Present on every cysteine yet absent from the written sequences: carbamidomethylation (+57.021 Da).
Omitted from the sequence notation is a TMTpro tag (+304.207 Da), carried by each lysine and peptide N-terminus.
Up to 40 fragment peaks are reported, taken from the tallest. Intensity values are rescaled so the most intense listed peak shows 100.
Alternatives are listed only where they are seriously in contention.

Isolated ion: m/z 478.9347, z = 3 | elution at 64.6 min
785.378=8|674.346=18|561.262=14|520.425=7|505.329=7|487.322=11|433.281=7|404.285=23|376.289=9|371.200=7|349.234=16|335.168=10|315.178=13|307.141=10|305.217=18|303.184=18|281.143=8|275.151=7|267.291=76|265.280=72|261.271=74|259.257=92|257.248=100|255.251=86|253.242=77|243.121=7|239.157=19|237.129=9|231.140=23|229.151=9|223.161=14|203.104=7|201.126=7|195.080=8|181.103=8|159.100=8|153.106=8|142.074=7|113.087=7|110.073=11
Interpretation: VTQQLEQER 0.90
Mods: only the fixed ones; Error: +1.7 ppm; Explained intensity: 11%; Backbone bonds with an ion: 4 of 8; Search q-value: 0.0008; Protein: Charged multivesicular body protein 6 isoform X2 (Chmp6, A0A8C2N1A5); Residues: 37-45
Peak labels: 305.217 is tag ion; 376.289 is a1; 404.285 is b1; 487.322 is b2-H2O; 505.329 is b2; 561.262 is y4; 674.346 is y5; 785.378 is y6-NH3

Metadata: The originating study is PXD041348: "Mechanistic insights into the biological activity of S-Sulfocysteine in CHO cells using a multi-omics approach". Sample source (organism): Cricetulus griseus. Cell pellets lysed in RIPA, reduced/alkylated, on-bead trypsin digestion (KingFisher), TMTpro 16plex labeling, mixed, high-pH reversed-phase fractionation; nanoLC on Aurora C18 column with timsTOF Pro in DDA-PASEF positive mode. Sample conditions: run type: fraction series; strain: CHO-K1 GS; material: cells; extract: tryptic peptides, high pH reversed-phase fraction; fraction: fraction 1. Proteins were cut into peptides with trypsin. Measurements were performed with timsTOF Pro as the instrument.